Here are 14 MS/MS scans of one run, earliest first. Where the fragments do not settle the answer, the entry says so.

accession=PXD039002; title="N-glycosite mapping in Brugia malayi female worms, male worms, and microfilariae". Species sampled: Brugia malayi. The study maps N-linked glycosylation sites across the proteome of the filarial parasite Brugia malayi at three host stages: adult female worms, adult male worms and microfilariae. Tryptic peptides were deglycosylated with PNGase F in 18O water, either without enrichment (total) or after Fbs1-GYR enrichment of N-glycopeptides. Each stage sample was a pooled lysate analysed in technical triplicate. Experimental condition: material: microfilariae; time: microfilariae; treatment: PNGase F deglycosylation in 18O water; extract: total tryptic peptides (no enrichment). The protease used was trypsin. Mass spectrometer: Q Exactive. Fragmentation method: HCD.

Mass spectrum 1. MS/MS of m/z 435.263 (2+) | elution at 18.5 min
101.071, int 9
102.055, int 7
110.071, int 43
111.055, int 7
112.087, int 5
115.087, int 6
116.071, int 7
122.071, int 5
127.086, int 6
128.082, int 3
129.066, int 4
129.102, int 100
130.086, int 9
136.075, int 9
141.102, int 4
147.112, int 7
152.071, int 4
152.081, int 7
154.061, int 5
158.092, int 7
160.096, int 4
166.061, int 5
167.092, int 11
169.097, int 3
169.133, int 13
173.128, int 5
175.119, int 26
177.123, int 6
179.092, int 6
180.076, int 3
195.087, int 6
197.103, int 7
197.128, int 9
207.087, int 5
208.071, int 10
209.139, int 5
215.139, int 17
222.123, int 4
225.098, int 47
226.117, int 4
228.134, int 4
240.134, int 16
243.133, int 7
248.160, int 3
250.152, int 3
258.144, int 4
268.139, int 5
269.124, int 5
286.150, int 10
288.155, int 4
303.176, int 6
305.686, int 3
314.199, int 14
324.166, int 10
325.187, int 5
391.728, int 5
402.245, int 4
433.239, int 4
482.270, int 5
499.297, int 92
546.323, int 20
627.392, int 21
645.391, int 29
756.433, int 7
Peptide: LEKPVQR
Est. probability: 0.98
Molecular formula: C38H68N12O11
Explained intensity: 34%
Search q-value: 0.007
Organism: Brugia malayi
Precursor neutral mass: 868.511 Da
Marked peaks:
499.30 → y4
175.12 → y1
627.39 → y5
215.14 → a2
314.20 → y5^2
286.15 → y2-NH3
101.07 → imm(Q)
756.43 → y6
158.09 → y1-NH3
243.13 → b2
102.06 → imm(E)
303.18 → y2
112.09 → imm(R-NH3)
482.27 → y4-NH3
325.19 → PVQ internal
402.25 → y3
250.15 → y4^2
305.69 → y5-NH3^2

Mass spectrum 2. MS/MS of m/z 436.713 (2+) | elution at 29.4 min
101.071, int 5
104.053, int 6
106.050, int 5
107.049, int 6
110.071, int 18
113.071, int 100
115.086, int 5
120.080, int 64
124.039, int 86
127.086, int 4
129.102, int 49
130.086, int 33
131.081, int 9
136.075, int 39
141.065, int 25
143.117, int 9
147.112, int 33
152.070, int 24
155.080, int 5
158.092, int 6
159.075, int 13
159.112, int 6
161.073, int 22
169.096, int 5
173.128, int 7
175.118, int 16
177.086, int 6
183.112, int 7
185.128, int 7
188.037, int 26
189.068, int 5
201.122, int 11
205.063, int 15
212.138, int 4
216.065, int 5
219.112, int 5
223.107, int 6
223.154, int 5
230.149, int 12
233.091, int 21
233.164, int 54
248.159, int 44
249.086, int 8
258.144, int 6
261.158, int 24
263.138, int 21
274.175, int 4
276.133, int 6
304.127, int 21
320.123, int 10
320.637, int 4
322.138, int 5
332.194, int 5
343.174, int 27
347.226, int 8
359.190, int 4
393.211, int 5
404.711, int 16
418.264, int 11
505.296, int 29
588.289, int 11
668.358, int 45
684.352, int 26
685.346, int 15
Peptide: GM(+15.99)YSAVTK
Est. probability: 0.98
Molecular formula: C37H61N9O13S
Explained intensity: 36%
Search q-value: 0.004
Precursor neutral mass: 871.411 Da
Marked peaks:
129.10 → y1-H2O
668.36 → y6
248.16 → y2
136.08 → imm(Y)
147.11 → y1
130.09 → y1-NH3
505.30 → y5
141.07 → b2-CH4SO
304.13 → b3-CH4SO
404.71 → prec-CH4SO^2
205.06 → b2
230.15 → y2-H2O
418.26 → y4
201.12 → y4-NH3^2
347.23 → y3
104.05 → imm(M)
258.14 → SAV internal
322.14 → YSA internal
359.19 → SAVT internal

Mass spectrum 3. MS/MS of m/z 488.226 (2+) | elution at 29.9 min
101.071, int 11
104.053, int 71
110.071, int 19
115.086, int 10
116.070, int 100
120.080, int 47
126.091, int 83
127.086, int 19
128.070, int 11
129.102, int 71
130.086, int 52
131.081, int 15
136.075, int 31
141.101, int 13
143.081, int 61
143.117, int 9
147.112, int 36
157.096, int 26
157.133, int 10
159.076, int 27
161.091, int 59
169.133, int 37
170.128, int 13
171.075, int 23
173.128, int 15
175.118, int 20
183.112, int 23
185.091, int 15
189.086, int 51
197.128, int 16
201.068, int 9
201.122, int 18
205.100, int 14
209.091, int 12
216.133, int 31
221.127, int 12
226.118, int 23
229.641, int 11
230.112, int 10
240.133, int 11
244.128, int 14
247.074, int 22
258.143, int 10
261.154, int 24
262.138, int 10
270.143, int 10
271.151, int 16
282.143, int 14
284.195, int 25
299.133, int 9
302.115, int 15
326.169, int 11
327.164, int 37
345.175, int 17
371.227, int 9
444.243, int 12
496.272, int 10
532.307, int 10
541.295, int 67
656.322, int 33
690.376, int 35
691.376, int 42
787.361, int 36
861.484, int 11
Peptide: no peptide assigned
Precursor neutral mass: 974.437 Da

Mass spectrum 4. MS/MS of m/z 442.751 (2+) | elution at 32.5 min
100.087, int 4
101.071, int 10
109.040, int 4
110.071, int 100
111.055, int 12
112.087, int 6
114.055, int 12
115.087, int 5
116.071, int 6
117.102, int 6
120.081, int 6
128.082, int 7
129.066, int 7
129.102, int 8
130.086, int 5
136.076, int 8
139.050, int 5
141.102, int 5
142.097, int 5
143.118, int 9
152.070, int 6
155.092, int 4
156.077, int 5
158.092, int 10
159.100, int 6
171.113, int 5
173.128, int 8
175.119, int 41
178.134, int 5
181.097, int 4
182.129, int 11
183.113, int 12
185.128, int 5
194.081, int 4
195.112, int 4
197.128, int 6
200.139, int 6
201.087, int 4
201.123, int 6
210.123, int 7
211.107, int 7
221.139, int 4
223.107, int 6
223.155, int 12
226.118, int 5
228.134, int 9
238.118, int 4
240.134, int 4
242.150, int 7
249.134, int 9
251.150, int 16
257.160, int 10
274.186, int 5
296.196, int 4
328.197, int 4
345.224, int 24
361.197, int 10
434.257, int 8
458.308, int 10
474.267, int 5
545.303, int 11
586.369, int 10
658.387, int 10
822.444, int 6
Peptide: QKGPEAVR
Est. probability: 0.85
Molecular formula: C37H65N13O12
Explained intensity: 20%
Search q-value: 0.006
Organism: Brugia malayi
Precursor neutral mass: 883.487 Da
Marked peaks:
175.12 → y1
345.22 → y3
101.07 → a1
257.16 → b2
158.09 → y1-NH3
112.09 → imm(R-NH3)
274.19 → y2
474.27 → y4
328.20 → y3-NH3
240.13 → b2-NH3

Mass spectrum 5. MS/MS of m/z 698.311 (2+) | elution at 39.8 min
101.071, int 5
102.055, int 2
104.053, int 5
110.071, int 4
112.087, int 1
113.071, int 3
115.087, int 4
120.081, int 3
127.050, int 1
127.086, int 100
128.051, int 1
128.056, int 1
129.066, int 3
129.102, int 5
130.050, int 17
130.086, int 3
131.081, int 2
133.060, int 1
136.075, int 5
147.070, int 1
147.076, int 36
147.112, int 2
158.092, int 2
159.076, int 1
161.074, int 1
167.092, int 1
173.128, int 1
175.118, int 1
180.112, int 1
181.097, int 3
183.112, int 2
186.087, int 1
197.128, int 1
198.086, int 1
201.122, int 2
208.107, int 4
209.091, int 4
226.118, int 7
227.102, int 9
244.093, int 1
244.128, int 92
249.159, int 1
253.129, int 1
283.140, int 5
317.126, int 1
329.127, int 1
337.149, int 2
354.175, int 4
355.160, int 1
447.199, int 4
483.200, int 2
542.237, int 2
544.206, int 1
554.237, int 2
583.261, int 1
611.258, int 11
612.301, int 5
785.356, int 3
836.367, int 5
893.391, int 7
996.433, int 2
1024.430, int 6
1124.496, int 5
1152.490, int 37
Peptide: none found
Precursor neutral mass: 1394.607 Da

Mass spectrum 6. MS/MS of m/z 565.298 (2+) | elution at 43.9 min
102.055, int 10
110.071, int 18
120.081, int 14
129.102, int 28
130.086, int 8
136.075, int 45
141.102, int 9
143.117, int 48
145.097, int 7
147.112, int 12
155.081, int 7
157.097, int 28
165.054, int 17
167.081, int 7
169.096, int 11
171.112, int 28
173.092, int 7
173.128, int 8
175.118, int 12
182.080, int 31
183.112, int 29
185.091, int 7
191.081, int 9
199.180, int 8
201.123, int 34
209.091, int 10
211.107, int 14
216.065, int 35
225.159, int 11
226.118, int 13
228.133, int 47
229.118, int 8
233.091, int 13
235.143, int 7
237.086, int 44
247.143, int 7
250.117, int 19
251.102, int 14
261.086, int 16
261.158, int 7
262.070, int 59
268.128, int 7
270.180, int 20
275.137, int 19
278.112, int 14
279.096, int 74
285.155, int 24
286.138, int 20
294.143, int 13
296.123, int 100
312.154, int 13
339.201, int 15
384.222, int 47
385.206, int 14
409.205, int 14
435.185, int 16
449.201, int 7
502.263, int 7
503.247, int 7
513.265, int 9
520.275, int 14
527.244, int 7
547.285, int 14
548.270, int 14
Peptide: no peptide assigned
Precursor neutral mass: 1128.581 Da

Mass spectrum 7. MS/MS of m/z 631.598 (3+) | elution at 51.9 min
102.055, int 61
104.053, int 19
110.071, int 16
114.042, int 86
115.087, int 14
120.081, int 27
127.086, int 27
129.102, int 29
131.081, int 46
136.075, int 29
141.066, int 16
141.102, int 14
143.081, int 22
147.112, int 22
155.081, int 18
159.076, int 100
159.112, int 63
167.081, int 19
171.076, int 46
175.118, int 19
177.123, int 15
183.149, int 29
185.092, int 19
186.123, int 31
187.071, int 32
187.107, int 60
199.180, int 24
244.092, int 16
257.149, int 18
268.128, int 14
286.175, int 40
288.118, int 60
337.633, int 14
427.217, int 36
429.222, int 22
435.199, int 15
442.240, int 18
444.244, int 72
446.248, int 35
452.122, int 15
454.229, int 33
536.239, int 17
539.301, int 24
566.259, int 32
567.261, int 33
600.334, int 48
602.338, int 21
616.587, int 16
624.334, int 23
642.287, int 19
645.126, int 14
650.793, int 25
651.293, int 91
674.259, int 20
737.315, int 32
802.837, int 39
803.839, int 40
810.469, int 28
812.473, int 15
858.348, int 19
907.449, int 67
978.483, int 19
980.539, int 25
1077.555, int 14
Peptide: unassigned
Precursor neutral mass: 1891.772 Da

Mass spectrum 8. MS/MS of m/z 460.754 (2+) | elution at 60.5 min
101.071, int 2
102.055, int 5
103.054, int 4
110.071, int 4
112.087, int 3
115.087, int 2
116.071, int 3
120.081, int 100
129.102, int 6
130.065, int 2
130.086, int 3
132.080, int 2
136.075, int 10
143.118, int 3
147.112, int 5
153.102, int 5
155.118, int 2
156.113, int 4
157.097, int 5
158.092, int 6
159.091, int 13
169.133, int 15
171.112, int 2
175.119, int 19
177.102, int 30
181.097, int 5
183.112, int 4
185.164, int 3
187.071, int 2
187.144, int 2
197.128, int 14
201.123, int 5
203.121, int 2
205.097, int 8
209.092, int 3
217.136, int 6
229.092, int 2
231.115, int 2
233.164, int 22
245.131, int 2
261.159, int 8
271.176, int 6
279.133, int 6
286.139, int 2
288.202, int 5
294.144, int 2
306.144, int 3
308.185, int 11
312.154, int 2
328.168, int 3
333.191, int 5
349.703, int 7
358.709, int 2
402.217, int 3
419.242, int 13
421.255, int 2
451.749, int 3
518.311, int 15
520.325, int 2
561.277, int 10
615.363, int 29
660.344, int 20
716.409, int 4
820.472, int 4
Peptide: GFTPVMLR
Est. probability: 0.90
Molecular formula: C42H69N11O10S
Explained intensity: 62%
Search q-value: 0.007
Organism: Brugia malayi
Precursor neutral mass: 919.493 Da
Marked peaks:
120.08 → imm(F)
177.10 → a2
615.36 → y5
175.12 → y1
169.13 → PV-CO internal
518.31 → y4
197.13 → PV internal
419.24 → y3
308.19 → y5^2
205.10 → b2
349.70 → y6-H2O^2
217.14 → ML-CO internal
271.18 → y2-NH3
158.09 → y1-NH3
288.20 → y2
716.41 → y6
306.14 → b3
451.75 → prec-H2O^2
328.17 → PVM internal
402.22 → y3-NH3
112.09 → imm(R-NH3)
358.71 → y6^2
231.12 → VM internal
245.13 → ML internal
203.12 → VM-CO internal

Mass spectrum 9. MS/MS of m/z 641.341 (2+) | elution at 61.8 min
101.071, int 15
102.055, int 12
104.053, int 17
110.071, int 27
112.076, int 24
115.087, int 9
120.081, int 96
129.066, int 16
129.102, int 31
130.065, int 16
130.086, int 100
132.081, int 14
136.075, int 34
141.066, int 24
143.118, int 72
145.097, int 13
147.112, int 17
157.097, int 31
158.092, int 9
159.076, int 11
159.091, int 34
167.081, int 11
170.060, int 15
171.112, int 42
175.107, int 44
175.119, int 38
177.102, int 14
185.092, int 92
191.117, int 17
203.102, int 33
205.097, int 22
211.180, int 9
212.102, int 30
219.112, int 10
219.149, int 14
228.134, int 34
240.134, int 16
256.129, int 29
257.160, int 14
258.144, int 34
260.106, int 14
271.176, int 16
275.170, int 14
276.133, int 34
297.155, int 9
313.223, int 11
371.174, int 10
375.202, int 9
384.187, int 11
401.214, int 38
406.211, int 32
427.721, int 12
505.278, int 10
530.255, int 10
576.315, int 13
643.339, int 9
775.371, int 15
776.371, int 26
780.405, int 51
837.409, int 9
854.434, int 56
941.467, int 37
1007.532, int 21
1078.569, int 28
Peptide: GLGLSPNLEPER
Est. probability: 0.95
Molecular formula: C55H92N16O19
Explained intensity: 27%
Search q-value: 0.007
Organism: Brugia malayi
Precursor neutral mass: 1280.667 Da
Marked peaks:
143.12 → a2
854.43 → y7
171.11 → b2
175.12 → y1
401.21 → y3
941.47 → y8
228.13 → b3
258.14 → GLS internal
240.13 → GLS-H2O internal
427.72 → y7^2
102.06 → imm(E)
384.19 → y3-NH3
530.26 → y4
643.34 → y5
158.09 → y1-NH3
837.41 → y7-NH3

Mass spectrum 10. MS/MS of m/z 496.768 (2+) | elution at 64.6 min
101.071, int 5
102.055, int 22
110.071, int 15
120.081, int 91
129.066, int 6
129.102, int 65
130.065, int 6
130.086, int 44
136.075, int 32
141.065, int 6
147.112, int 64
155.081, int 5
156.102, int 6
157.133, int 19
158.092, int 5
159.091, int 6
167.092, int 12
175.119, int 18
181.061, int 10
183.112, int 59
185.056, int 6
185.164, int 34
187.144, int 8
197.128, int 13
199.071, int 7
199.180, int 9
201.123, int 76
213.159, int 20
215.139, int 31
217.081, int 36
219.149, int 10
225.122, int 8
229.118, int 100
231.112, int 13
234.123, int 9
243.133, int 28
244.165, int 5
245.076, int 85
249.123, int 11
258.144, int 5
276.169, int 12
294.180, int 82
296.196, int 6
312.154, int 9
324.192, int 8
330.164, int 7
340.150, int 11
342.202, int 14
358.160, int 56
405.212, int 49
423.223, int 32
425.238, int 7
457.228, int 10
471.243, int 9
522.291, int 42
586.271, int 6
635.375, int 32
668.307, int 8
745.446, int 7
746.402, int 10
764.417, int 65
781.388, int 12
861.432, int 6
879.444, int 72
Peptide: LDELVEFK
Est. probability: 0.99
Molecular formula: C46H73N9O15
Explained intensity: 77%
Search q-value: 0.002
Organism: Brugia malayi
Precursor neutral mass: 991.521 Da
Marked peaks:
229.12 → b2
120.08 → imm(F)
245.08 → DE internal
294.18 → y2
201.12 → a2
879.44 → y7
129.10 → y1-H2O
764.42 → y6
147.11 → y1
358.16 → b3
405.21 → y3-H2O
130.09 → y1-NH3
522.29 → y4
217.08 → DE-CO internal
185.16 → LV-CO internal
423.22 → y3
635.38 → y5
215.14 → EL-CO internal
243.13 → EL internal
102.06 → imm(E)
213.16 → LV internal
342.20 → ELV internal
276.17 → y2-H2O
340.15 → b3-H2O
457.23 → DELV internal
746.40 → y6-H2O
471.24 → b4
324.19 → ELV-H2O internal
225.12 → EL-H2O internal
330.16 → a3
861.43 → y7-H2O

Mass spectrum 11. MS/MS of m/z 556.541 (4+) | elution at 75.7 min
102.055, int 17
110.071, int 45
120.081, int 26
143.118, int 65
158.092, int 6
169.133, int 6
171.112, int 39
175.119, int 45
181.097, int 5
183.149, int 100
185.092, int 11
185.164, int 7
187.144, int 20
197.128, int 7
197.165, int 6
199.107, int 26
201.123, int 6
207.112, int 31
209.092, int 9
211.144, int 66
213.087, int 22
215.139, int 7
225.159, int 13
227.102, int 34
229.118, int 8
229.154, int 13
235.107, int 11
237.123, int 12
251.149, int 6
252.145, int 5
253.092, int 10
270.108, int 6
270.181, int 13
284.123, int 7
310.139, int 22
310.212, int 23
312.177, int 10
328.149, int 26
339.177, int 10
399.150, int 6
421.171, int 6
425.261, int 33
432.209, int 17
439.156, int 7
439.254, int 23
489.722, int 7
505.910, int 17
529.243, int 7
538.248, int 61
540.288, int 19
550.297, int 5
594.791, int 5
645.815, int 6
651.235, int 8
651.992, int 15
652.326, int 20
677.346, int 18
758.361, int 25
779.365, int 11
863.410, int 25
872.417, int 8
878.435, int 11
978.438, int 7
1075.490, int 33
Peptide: no confident match
Precursor neutral mass: 2222.135 Da

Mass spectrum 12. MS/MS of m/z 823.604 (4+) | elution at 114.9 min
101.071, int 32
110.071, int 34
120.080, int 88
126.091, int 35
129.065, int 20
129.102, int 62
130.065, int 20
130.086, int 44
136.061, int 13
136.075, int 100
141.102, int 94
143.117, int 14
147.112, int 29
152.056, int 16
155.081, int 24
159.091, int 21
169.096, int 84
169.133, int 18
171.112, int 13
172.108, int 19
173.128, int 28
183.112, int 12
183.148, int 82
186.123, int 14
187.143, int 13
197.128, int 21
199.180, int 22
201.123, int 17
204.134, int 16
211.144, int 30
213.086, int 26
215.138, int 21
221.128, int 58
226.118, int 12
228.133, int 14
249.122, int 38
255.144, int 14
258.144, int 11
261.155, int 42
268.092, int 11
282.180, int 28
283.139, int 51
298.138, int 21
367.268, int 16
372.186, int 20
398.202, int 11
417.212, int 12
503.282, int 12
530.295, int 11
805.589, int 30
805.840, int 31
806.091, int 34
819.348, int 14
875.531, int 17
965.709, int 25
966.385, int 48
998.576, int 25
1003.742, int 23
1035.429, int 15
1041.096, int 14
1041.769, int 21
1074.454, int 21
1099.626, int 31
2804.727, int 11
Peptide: none found
Precursor neutral mass: 3290.387 Da

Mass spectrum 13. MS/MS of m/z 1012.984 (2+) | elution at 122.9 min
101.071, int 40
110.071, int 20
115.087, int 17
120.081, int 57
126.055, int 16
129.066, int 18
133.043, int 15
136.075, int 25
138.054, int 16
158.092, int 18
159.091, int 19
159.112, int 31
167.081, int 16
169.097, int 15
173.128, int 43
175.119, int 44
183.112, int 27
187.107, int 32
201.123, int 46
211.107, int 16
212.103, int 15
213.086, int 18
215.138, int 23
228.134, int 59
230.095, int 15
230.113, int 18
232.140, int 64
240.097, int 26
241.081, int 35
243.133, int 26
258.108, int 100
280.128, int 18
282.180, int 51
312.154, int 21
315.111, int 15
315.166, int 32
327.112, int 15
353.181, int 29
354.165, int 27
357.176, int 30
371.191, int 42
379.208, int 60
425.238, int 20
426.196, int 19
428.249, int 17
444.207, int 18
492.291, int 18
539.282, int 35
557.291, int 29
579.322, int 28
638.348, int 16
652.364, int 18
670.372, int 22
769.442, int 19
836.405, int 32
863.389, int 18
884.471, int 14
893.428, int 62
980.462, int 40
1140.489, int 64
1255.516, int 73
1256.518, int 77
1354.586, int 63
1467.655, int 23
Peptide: unidentified
Precursor neutral mass: 2023.953 Da
Part of the spectrum fits: LSVQELVDC(+57.02)SGPC(+57.02)SLFGR (2+), giving y1 175.12, b2 201.12, y2 232.14, y3 379.21, b4 428.25, y4 492.29, b5 557.29, y5 579.32, b6 670.37, b7 769.44, y7 836.41, b8 884.47, y8 893.43, y9 980.46, y10 1140.49, y11 1255.52, y12 1354.59

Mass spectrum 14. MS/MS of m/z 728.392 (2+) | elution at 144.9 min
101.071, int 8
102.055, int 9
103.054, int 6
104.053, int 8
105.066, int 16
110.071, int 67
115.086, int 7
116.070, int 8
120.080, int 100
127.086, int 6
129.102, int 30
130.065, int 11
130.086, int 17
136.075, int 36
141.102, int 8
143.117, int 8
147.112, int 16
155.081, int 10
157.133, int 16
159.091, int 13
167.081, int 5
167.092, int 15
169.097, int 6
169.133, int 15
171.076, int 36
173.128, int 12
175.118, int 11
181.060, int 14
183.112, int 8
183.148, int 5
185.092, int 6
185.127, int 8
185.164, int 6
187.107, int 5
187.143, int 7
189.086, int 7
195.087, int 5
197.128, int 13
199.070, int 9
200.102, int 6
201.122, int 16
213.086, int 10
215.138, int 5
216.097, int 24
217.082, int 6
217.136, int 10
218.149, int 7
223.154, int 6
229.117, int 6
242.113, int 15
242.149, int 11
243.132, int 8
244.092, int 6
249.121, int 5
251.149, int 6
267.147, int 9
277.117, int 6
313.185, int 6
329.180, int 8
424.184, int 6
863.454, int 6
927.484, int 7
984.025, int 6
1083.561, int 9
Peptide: STAISLFFELEAK
Est. probability: 0.60
Precursor neutral mass: 1454.769 Da
Marked peaks:
120.08 → imm(F)
171.08 → b2-H2O
129.10 → y1-H2O
130.09 → y1-NH3
201.12 → y2-NH3
147.11 → y1
242.11 → b3-H2O
1083.56 → y9
102.06 → imm(E)
329.18 → y3-H2O
218.15 → y2
189.09 → b2
424.18 → FFE internal